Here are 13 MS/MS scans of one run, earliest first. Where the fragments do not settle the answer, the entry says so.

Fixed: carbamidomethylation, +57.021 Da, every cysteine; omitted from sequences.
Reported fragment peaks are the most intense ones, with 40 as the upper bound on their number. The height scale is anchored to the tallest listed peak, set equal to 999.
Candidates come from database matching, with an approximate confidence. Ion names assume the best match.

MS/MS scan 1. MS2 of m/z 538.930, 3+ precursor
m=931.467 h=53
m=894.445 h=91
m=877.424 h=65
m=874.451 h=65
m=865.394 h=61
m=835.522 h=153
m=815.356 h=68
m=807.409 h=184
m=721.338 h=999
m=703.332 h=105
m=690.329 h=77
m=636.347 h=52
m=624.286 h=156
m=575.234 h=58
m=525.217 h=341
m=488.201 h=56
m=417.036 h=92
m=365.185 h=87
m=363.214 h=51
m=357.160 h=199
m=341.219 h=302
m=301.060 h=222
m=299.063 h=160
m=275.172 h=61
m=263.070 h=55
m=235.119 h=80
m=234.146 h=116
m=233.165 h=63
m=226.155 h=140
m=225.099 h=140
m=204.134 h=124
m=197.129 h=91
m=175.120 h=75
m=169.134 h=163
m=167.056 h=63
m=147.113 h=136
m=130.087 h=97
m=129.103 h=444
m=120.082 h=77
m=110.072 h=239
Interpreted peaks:
m/z 147.113: y1 +K
m/z 234.146: y2 +S
m/z 365.185: y3 +M
m/z 525.217: y4 +C
m/z 624.286: y5 +V
m/z 721.338: y6 +P
m/z 865.394: y8 +GS
m/z 226.155: b2 +KP
m/z 363.214: b3 +H
m/z 636.347: b6 +SVS
m/z 807.409: b8 +NG
m/z 894.445: b9 +S
m/z 129.103: y1-H2O
m/z 130.087: y1-NH3
m/z 703.332: y6-H2O
m/z 877.424: b9-NH3
m/z 169.134: int PV-CO
m/z 197.129: int PV
m/z 225.099: int HS
m/z 235.119: int PH
m/z 357.160: int PVC
m/z 488.201: int PVCM
m/z 575.234: int PVCMS
m/z 110.072: Imm-H
Suggested sequence: KPHSVSNGSPVCMSK
Certainty: 99%
Runners-up: none in contention
Cleavages seen: 11 of 14

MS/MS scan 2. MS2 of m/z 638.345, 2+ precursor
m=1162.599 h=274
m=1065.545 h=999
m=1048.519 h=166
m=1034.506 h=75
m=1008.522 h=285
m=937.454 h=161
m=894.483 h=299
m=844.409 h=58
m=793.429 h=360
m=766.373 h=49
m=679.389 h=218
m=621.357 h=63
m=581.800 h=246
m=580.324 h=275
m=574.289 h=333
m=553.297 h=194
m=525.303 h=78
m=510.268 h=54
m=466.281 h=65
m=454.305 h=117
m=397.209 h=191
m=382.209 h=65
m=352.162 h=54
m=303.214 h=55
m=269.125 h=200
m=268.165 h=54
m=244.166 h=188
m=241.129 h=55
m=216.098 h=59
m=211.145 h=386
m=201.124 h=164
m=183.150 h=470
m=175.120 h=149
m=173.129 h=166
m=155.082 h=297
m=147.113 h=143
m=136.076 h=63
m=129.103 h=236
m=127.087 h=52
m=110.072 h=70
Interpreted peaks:
m/z 147.113: y1 +K
m/z 303.214: y2 +R
m/z 466.281: y3 +Y
m/z 580.324: y4 +N
m/z 679.389: y5 +V
m/z 793.429: y6 +N
m/z 894.483: y7 +T
m/z 1008.522: y8 +N
m/z 1065.545: y9 +G
m/z 1162.599: y10 +P
m/z 581.800: y10(2+)
m/z 211.145: b2 +LP
m/z 268.165: b3 +G
m/z 382.209: b4 +N
m/z 129.103: y1-H2O
m/z 1048.519: y9-NH3
m/z 183.150: a2
m/z 127.087: int PG-CO
m/z 155.082: int PG
m/z 216.098: int NT
m/z 269.125: int PGN
m/z 136.076: Imm-Y
Suggested sequence: LPGNTNVNYRK
Certainty: 99%
Runners-up: none in contention
Cleavages seen: 10 of 10

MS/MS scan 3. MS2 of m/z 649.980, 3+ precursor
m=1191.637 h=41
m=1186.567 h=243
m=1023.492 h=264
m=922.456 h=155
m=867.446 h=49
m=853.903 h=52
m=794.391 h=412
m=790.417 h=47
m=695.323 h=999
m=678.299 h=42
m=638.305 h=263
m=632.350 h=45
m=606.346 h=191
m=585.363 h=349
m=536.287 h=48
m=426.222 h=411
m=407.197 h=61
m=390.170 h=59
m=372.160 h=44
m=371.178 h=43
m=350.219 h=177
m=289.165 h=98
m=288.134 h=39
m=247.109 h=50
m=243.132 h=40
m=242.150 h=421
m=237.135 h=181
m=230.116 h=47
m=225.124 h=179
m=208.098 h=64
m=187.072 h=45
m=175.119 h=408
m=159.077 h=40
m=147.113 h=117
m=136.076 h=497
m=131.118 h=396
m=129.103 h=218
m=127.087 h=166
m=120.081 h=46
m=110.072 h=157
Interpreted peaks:
m/z 175.119: y1 +R
m/z 289.165: y2 +N
m/z 426.222: y3 +H
m/z 638.305: y5 +PD
m/z 695.323: y6 +G
m/z 794.391: y7 +V
m/z 922.456: y8 +Q
m/z 1023.492: y9 +T
m/z 1186.567: y10 +Y
m/z 678.299: y6-NH3
m/z 129.103: a1
m/z 159.077: int GE-CO
m/z 187.072: int GE
m/z 230.116: int TQ
m/z 110.072: Imm-H
m/z 136.076: Imm-Y
Suggested sequence: [Carbamyl]-IQGEYKYTQVGPDHNR
Certainty: 70%
Runners-up: IQGEYK[Carbamyl]YTQVGPDHNR, probability 20%

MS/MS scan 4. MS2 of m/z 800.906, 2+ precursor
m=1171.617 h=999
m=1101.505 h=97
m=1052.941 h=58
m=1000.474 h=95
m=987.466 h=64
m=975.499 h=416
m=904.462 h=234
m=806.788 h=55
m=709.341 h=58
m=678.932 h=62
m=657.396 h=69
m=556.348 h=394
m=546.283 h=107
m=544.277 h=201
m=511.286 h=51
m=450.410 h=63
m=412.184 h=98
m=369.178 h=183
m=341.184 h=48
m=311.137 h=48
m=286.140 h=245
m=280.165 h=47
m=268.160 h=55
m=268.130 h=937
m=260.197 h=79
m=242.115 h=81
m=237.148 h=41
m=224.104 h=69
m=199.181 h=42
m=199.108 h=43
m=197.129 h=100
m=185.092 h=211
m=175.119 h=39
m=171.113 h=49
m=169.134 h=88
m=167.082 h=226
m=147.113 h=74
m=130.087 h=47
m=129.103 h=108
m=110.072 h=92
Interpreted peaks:
m/z 147.113: y1 +K
m/z 260.197: y2 +L
m/z 556.348: y5 +PAQ
m/z 657.396: y6 +T
m/z 904.462: y8 +CS
m/z 975.499: y9 +A
m/z 1171.617: y11 +PV
m/z 242.115: b2 +[Carbamyl]-TP
m/z 129.103: y1-H2O
m/z 130.087: y1-NH3
m/z 224.104: b2-H2O
m/z 311.137: b3-H2O
m/z 412.184: b4-H2O
m/z 167.082: int PS-H2O
m/z 169.134: int PV-CO
m/z 171.113: int VA
m/z 185.092: int PS
m/z 197.129: int PV
m/z 199.108: int TP
m/z 268.130: int PST-H2O
m/z 286.140: int PST
Suggested sequence: [Carbamyl]-TPSTPVACSTPAQLK
Certainty: 99%
Runners-up: none in contention
Cleavages seen: 8 of 14

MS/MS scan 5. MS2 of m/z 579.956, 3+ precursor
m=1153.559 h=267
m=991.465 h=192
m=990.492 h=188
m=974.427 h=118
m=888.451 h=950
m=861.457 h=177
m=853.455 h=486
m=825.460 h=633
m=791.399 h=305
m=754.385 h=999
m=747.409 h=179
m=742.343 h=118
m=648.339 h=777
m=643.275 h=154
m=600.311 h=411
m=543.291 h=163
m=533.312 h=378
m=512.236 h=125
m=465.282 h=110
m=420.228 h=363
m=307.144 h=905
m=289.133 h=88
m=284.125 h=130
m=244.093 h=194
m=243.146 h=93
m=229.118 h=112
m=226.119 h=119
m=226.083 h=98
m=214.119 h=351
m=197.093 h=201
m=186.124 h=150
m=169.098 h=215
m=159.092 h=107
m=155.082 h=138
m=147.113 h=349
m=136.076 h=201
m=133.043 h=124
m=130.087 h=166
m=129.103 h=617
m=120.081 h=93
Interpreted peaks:
m/z 147.113: y1 +K
m/z 307.144: y2 +C
m/z 420.228: y3 +L
m/z 533.312: y4 +L
m/z 648.339: y5 +D
m/z 747.409: y6 +V
m/z 861.457: y7 +N
m/z 990.492: y8 +E
m/z 1153.559: y9 +Y
m/z 214.119: b2 +VN
m/z 129.103: y1-H2O
m/z 130.087: y1-NH3
m/z 289.133: y2-H2O
m/z 197.093: b2-NH3
m/z 974.427: b8-NH3
m/z 186.124: a2
m/z 226.083: int NE-H2O
m/z 229.118: int DL
m/z 243.146: int NK
m/z 244.093: int NE
m/z 133.043: Imm-C(cam)
m/z 136.076: Imm-Y
Suggested sequence: VNENKYENVDLLCK
Certainty: 99%
Runners-up: none in contention
Cleavages seen: 10 of 13

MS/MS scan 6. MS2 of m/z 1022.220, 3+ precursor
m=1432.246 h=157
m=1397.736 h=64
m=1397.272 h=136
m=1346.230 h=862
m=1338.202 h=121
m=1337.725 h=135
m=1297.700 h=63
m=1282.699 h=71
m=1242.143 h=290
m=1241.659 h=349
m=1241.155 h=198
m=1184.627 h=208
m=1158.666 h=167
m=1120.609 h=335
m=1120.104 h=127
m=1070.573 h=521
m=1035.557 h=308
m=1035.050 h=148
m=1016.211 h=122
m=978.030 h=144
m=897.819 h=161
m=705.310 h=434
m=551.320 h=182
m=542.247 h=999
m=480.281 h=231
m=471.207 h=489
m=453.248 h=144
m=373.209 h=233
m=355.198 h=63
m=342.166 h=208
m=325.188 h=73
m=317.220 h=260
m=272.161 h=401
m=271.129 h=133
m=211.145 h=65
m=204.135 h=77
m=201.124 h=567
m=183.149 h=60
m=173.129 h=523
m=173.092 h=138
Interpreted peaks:
m/z 978.030: y18(2+)
m/z 1035.050: y19(2+) +N
m/z 1070.573: y20(2+) +A
m/z 1120.104: y21(2+) +V
m/z 1241.155: y23(2+) +NQ
m/z 1297.700: y24(2+) +L
m/z 1346.230: y25(2+) +P
m/z 201.124: b2 +TV
m/z 272.161: b3 +A
m/z 373.209: b4 +T
m/z 355.198: b4-H2O
m/z 173.129: a2
m/z 1016.211: parent-NH3(3+)
m/z 173.092: int AT
m/z 183.149: int PL-CO
m/z 211.145: int PL
m/z 325.188: int PLN
m/z 453.248: int PLNQ
m/z 1035.557: y19(2+)+i
m/z 1120.609: y21(2+)+i
m/z 1241.659: y23(2+)+i
Suggested sequence: TVATPLNQVANPNSAIFGGARPREEVVQK isolated at M+1
Certainty: 90%
Runners-up: none in contention
Cleavages seen: 9 of 28

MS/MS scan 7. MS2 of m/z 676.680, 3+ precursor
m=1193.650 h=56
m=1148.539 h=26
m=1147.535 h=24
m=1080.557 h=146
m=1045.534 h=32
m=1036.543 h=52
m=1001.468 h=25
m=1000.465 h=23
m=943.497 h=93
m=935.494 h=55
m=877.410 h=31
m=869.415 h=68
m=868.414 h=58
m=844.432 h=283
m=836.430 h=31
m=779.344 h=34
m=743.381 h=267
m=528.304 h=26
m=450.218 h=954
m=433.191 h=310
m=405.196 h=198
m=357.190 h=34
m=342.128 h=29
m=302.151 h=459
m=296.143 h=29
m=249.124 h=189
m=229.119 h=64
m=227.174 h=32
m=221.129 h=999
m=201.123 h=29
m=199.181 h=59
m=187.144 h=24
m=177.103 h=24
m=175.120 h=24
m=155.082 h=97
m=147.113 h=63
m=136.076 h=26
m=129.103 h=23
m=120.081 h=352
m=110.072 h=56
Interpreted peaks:
m/z 175.120: y1 +R
m/z 743.381: y7
m/z 844.432: y8 +T
m/z 943.497: y9 +V
m/z 1080.557: y10 +H
m/z 1193.650: y11 +L
m/z 249.124: b2 +TF
m/z 221.129: a2
m/z 155.082: int PG
m/z 201.123: int VT
m/z 229.119: int DL
m/z 110.072: Imm-H
m/z 120.081: Imm-F
Suggested sequence: TFSDLAAQ[Deamidated]LHVTPGSAQQR
Certainty: 50%
Runners-up: TFSDLAAQLHVTPGSAQQR isolated at M+1, probability 40%

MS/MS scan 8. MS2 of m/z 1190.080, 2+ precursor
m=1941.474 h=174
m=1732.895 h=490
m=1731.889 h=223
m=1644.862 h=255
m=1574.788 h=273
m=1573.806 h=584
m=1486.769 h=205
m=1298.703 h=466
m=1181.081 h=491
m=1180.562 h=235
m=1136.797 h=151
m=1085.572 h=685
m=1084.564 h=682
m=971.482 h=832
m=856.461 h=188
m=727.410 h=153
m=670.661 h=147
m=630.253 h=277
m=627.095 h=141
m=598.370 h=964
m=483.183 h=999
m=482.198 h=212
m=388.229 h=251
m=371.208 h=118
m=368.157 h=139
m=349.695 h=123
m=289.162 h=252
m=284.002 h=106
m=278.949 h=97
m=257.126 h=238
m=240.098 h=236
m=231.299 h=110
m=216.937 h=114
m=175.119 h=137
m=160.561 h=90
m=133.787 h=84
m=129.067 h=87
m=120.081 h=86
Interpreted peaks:
m/z 175.119: y1 +R
m/z 289.162: y2 +N
m/z 388.229: y3 +V
m/z 598.370: y5 +PI
m/z 727.410: y6 +E
m/z 856.461: y7 +E
m/z 971.482: y8 +D
m/z 1084.564: y9 +L
m/z 1298.703: y11 +TI
m/z 1486.769: y13 +ST
m/z 1573.806: y14 +S
m/z 1644.862: y15 +A
m/z 1731.889: y16 +S
m/z 257.126: b2 +QQ
m/z 371.208: y3-NH3
m/z 240.098: b2-NH3
m/z 368.157: b3-NH3
m/z 482.198: b4-H2O
m/z 483.183: b4-NH3
m/z 630.253: b5-NH3
m/z 1180.562: parent-H2O(2+)
m/z 1181.081: parent-NH3(2+)
m/z 120.081: Imm-F
m/z 1085.572: y9+i
m/z 1732.895: y16+i
Suggested sequence: QQQDFSASSTTILDEEPIVNR isolated at M+1
Certainty: 90%
Runners-up: none in contention
Cleavages seen: 14 of 20

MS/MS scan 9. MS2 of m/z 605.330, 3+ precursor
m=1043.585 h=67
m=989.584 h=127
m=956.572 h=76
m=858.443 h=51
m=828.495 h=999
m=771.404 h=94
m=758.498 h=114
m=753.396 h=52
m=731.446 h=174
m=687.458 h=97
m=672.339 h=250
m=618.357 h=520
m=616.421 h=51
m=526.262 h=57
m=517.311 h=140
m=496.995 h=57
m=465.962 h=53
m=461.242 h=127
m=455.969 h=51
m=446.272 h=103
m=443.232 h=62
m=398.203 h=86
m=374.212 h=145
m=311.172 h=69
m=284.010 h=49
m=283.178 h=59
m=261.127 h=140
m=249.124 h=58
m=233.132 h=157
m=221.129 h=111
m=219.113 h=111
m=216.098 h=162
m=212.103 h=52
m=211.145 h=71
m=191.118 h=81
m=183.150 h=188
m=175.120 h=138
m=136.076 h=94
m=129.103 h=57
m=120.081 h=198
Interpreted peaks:
m/z 175.120: y1 +R
m/z 446.272: y4 +SLA
m/z 517.311: y5 +A
m/z 618.357: y6 +T
m/z 731.446: y7 +L
m/z 828.495: y8 +P
m/z 1043.585: y10 +SQ
m/z 261.127: b2 +M[Oxidation]L
m/z 374.212: b3 +L
m/z 461.242: b4 +S
m/z 672.339: b7 +PGG
m/z 771.404: b8 +V
m/z 858.443: b9 +S
m/z 443.232: b4-H2O
m/z 753.396: b8-H2O
m/z 233.132: a2
m/z 183.150: int PL-CO
m/z 211.145: int PL
m/z 212.103: int PGG
m/z 216.098: int SQ
m/z 311.172: int PGGV
m/z 398.203: int PGGVS
m/z 526.262: int PGGVSQ
Suggested sequence: M[Oxidation]LLSPGGVSQPLTASLAR
Certainty: 90%
Runners-up: none in contention
Cleavages seen: 12 of 17

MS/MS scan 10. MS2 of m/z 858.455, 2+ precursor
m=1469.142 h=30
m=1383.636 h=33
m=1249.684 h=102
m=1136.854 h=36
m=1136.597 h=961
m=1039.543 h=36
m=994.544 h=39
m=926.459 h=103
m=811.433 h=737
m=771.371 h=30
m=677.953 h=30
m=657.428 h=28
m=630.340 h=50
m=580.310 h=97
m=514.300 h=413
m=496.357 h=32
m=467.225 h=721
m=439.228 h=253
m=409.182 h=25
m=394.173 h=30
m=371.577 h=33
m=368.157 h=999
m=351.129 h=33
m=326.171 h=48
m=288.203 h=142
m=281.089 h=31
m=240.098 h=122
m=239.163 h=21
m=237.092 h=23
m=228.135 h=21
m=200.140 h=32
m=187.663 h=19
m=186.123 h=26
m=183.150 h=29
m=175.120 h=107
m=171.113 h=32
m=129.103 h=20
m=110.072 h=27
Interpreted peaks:
m/z 175.120: y1 +R
m/z 288.203: y2 +I
m/z 514.300: y4 +PE
m/z 811.433: y7 +PAE
m/z 926.459: y8 +D
m/z 1039.543: y9 +L
m/z 1136.597: y10 +P
m/z 1249.684: y11 +L
m/z 240.098: b2 +[Gln->pyro-Glu]-QQ
m/z 368.157: b3 +Q
m/z 467.225: b4 +V
m/z 580.310: b5 +L
m/z 351.129: b3-NH3
m/z 439.228: a4
m/z 200.140: int QV-CO
m/z 228.135: int QV
m/z 326.171: int PLD
Suggested sequence: [Gln->pyro-Glu]-QQQVLPLDPAEPEIR
Certainty: 99%
Runners-up: none in contention
Cleavages seen: 10 of 14

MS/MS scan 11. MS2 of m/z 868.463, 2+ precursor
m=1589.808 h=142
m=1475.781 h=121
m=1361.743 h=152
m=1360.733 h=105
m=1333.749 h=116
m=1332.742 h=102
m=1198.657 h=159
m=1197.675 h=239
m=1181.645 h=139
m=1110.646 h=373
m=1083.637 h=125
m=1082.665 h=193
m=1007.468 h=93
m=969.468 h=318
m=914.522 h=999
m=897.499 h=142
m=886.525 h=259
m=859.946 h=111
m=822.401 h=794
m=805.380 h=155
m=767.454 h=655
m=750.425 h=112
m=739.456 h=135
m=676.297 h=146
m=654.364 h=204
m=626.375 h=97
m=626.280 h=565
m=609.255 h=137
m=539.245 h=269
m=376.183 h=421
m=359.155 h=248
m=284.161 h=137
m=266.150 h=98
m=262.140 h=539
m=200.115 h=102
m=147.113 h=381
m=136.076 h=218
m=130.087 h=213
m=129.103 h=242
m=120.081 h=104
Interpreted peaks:
m/z 147.113: y1 +K
m/z 262.140: y2 +D
m/z 376.183: y3 +N
m/z 539.245: y4 +Y
m/z 626.280: y5 +S
m/z 822.401: y7 +PV
m/z 969.468: y8 +F
m/z 200.115: b1 +[Carbamyl]-R
m/z 654.364: b5
m/z 767.454: b6 +I
m/z 914.522: b7 +F
m/z 1110.646: b9 +PV
m/z 1197.675: b10 +S
m/z 1360.733: b11 +Y
m/z 1589.808: b13 +ND
m/z 129.103: y1-H2O
m/z 130.087: y1-NH3
m/z 359.155: y3-NH3
m/z 609.255: y5-NH3
m/z 805.380: y7-NH3
m/z 750.425: b6-NH3
m/z 897.499: b7-NH3
m/z 626.375: a5
m/z 739.456: a6
m/z 886.525: a7
m/z 1332.742: a11
m/z 859.946: parent-NH3(2+)
m/z 266.150: int PVS-H2O
m/z 284.161: int PVS
m/z 676.297: int PVSYND
m/z 120.081: Imm-F
m/z 136.076: Imm-Y
m/z 1333.749: a11+i
m/z 1361.743: b11+i
Suggested sequence: [Carbamyl]-RLNQVIFPVSYNDK
Certainty: 99%
Runners-up: none in contention
Cleavages seen: 9 of 13

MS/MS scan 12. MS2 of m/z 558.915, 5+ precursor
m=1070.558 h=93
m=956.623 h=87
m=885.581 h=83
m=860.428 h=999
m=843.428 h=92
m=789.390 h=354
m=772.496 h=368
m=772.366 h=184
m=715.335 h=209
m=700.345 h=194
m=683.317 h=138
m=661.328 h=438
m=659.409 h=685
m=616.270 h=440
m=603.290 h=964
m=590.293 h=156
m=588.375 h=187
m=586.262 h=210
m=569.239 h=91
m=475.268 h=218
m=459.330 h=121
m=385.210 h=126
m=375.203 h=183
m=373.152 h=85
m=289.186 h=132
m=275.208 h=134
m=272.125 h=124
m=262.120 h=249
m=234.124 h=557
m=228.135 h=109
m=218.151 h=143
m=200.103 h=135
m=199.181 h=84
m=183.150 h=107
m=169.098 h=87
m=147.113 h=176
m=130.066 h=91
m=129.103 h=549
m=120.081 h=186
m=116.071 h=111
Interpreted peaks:
m/z 147.113: y1 +K
m/z 275.208: y2 +K
m/z 459.330: y4 +AL
m/z 588.375: y5 +E
m/z 659.409: y6 +A
m/z 772.496: y7 +I
m/z 885.581: y8 +L
m/z 956.623: y9 +A
m/z 616.270: b5
m/z 715.335: b6 +V
m/z 843.428: b7 +K
m/z 129.103: y1-H2O
m/z 272.125: int AEA
m/z 385.210: int IAEA
Suggested sequence: RSEQDVKPKPVDATDPAALIAEALKK
Certainty: 90%
Runners-up: none in contention
Cleavages seen: 11 of 25

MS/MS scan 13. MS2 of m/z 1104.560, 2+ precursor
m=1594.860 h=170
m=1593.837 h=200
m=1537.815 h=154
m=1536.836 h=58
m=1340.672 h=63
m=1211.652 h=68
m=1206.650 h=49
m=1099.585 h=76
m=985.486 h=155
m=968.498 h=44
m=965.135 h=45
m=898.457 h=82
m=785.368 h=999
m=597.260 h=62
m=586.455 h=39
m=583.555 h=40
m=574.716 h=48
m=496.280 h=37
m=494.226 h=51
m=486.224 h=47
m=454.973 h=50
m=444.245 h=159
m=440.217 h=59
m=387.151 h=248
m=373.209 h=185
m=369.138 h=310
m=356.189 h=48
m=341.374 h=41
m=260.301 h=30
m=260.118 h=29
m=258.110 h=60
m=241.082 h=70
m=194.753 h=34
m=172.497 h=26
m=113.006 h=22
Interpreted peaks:
m/z 373.209: y3 +PEK
m/z 444.245: y4 +A
m/z 785.368: y7 +PED
m/z 898.457: y8 +I
m/z 985.486: y9 +S
m/z 1211.652: y11 +LL
m/z 1593.837: y15
m/z 387.151: b3 +EEQ
m/z 486.224: b4 +V
m/z 241.082: b2-H2O
m/z 369.138: b3-H2O
m/z 258.110: int EQ
Suggested sequence: EEQVQGPVELLSIPEDAPEK isolated at M+1
Certainty: 90%
Runners-up: none in contention
Cleavages seen: 9 of 19

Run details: The specimen is from Homo sapiens. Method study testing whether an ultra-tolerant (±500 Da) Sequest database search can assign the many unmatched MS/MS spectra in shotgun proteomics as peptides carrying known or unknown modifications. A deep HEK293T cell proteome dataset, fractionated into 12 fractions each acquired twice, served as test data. The sample: strain: HEK293T; material: cells; method: Q Exactive, data-dependent MS/MS. The peptides result from digestion with trypsin. Fragmented by HCD.